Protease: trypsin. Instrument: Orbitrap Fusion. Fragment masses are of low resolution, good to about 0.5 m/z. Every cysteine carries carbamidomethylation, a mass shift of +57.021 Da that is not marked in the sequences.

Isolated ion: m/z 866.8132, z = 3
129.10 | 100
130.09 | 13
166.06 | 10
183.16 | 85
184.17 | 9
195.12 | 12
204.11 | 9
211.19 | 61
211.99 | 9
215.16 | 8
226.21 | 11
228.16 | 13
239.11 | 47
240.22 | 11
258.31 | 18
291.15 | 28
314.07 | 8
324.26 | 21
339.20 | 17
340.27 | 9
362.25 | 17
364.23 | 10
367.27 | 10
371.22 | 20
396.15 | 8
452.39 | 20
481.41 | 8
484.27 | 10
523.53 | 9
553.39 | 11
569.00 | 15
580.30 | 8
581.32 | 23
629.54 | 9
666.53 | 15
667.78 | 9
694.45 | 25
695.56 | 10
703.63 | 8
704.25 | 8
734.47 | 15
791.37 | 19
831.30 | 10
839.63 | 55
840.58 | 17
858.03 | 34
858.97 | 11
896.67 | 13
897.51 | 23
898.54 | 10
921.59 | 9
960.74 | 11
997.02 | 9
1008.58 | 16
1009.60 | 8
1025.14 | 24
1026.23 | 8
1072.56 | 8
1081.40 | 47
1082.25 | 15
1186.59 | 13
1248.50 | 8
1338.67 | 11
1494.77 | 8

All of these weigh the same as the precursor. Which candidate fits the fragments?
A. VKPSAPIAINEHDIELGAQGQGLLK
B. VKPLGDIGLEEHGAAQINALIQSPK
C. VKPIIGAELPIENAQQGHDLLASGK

C, i.e. VKPIIGAELPIENAQQGHDLLASGK. Matches among the b and y ions: 7 for A, 6 for B and 17 for C.

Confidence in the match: very strong, 99%
Matched peaks:
y1-H2O 129.10
y2 204.11
b2-NH3 211.19
b2 228.16
y3 291.15
y4 362.25
a6 580.30
y14 2+ 734.47
y16 2+ 839.63
y9 897.51
y9 13C 898.54
b9 921.59
y18 2+ 960.74
b19-H2O 2+ 997.02
y10-NH3 1008.58
y10-NH3 13C 1009.60
y21 2+ 1081.40
y23 2+ 1186.59
y13 1338.67